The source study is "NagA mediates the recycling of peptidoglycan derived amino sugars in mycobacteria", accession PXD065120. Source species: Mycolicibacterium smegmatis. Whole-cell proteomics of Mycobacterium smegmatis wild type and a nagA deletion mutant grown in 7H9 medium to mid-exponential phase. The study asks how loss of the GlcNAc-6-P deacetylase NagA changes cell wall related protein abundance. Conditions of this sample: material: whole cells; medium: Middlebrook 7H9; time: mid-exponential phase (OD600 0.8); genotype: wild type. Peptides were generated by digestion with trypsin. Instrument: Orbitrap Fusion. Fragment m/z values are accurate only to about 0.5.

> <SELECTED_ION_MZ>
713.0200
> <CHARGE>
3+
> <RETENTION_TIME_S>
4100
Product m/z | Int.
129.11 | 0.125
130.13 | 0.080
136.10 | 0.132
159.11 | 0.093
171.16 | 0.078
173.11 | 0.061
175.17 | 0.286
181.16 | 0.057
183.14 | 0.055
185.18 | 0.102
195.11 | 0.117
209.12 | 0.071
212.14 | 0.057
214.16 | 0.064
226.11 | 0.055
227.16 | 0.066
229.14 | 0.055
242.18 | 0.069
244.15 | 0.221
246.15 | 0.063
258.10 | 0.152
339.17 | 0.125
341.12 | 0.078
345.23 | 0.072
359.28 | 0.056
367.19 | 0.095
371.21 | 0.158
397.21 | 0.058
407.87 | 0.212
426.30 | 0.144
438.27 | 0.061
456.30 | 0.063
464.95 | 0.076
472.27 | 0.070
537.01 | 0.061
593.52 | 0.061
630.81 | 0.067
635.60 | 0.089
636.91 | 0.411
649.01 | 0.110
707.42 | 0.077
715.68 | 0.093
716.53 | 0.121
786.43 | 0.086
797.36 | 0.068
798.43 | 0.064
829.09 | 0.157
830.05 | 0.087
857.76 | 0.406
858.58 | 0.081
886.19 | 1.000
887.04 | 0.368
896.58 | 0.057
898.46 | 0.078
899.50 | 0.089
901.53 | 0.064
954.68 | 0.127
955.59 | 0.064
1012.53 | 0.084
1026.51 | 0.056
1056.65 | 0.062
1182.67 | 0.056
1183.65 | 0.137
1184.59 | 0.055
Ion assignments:
m/z 159.11: b2
m/z 173.11: y3++
m/z 175.17: y1
m/z 212.14: b3-H2O
m/z 229.14: y2-NH3
m/z 246.15: y2
m/z 339.17: a4
m/z 345.23: y3
m/z 367.19: b4
m/z 407.87: y7++
m/z 456.30: y4-H2O
m/z 537.01: y9++
m/z 593.52: y10++
m/z 636.91: y17+++
m/z 715.68: y12++
m/z 829.09: y14++
m/z 857.76: y15++
m/z 886.19: y16++
m/z 954.68: y17++
First choice: ASAHGGPENMIEELRAEVAR, probability 0.99
Molecular formula: C88H145N29O31S | Monoisotopic mass: 2136.0382 Da | Precursor error: -0.0 ppm | Matched intensity: 46% | Bonds covered: 12 of 19 | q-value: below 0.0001 | Source protein: Acetyl-coenzyme A synthetase (acsA, A0R5G1) | Observed mass: 2136.038 Da | Residues the ladder does not order: A1-S2, P7-E8, N9-M10, L14-E17